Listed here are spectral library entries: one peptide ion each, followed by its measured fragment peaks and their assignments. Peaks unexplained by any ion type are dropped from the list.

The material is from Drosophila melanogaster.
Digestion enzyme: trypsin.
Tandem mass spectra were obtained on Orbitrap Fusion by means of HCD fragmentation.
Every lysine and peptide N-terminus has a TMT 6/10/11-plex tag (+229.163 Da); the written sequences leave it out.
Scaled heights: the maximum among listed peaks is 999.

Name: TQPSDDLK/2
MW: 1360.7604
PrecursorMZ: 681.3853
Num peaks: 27
230.1696 999 cleaved tag
303.2220 165 a1
318.0922 18 SDD internal
331.2169 444 b1
376.2745 374 y1
415.1448 67 PSDD internal
431.2802 196 a2
441.2646 108 b2-H2O
459.2751 543 b2
489.3584 650 y2
507.2755 44 y7-H2O^2+
528.2282 34 PSDDL internal
604.3851 318 y3
615.3658 21 a4
643.3595 44 b4
672.3799 91 prec-H2O^2+
719.4117 75 y4
758.3860 247 b5
806.4440 96 y5
855.4035 16 b6-H2O
873.4131 401 b6
885.4867 35 y6-H2O
903.4963 678 y6
986.4962 90 b7
1013.5435 53 y7-H2O
1014.5282 110 y7-NH3
1031.5543 57 y7
P(correct): 0.99

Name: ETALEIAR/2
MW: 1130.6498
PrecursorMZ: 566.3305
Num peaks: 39
157.1085 23 y1-H2O
157.1336 22 AL-CO internal
158.0925 151 y1-NH3
173.0922 16 TA internal
175.1190 717 y1
185.1285 46 AL internal
215.1390 24 LE-CO internal
229.1296 204 y2-NH3
230.1702 321 cleaved tag
243.1339 60 LE internal
246.1561 76 y2
286.1760 23 TAL internal
314.1711 32 ALE internal
331.2179 145 a1
342.2136 63 y3-NH3
356.2179 12 LEI internal
359.2133 234 b1
359.2397 318 y3
415.2188 57 TALE internal
427.2551 11 ALEI internal
432.2656 34 a2
442.2502 11 b2-H2O
460.2608 131 b2
471.2567 17 y4-NH3
488.2830 44 y4
503.3030 53 a3
513.2877 21 b3-H2O
531.2980 446 b3
557.3279 91 prec-H2O^2+
601.3674 57 y5
616.3875 57 a4
644.3824 483 b4
672.4048 104 y6
745.4307 122 a5
755.4135 14 b5-H2O
773.4239 999 b5
858.5142 31 a6
886.5098 199 b6
957.5457 65 b7
P(correct): 0.99